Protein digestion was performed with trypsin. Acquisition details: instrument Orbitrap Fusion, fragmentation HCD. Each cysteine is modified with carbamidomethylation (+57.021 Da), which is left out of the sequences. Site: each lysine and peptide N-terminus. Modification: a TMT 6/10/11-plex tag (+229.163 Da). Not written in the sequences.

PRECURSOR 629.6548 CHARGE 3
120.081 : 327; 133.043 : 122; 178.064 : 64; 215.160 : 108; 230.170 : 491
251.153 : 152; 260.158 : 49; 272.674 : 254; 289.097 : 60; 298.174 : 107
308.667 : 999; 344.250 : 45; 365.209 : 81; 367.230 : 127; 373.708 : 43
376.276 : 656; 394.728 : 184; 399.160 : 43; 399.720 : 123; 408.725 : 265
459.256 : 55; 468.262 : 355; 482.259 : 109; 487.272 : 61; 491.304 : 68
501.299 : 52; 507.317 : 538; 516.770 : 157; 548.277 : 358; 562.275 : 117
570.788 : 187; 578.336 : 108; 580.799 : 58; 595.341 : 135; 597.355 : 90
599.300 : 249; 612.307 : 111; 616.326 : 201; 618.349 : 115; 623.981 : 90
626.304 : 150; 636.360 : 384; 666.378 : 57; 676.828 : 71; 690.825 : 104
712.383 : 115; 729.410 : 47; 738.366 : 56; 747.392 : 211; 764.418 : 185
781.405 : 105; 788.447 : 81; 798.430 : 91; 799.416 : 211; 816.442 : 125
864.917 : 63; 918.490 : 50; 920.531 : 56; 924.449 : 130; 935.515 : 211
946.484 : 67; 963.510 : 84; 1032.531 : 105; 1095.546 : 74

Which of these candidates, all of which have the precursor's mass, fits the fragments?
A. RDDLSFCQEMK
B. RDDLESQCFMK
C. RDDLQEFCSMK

A; RDDLSFCQEMK. Matched ions (b and y): 18 for A, 9 for B and 9 for C.

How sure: 99%
What each peak is: {"F immonium": 120.081, "C(cam) immonium": 133.043, "whole tag": 230.170, "b2²⁺": 251.153, "int CQ": 289.097, "b3²⁺": 308.667, "b4²⁺": 365.209, "y4-H2O²⁺": 373.708, "y1": 376.276, "b5-H2O²⁺": 399.720, "b5²⁺": 408.725, "b6²⁺": 482.259, "b2": 501.299, "y2": 507.317, "b7²⁺": 562.275, "b3-NH3": 599.300, "b3": 616.326, "y3-H2O": 618.349, "precursor-NH3³⁺": 623.981, "b8²⁺": 626.304, "y3": 636.360, "b9²⁺": 690.825, "b4-NH3": 712.383, "b4": 729.410, "y4-NH3": 747.392, "y4": 764.418, "a5": 788.447, "b5-H2O": 798.430, "b5-NH3": 799.416, "b5": 816.442, "y5": 924.449, "a6": 935.515, "b6-NH3": 946.484, "b6": 963.510}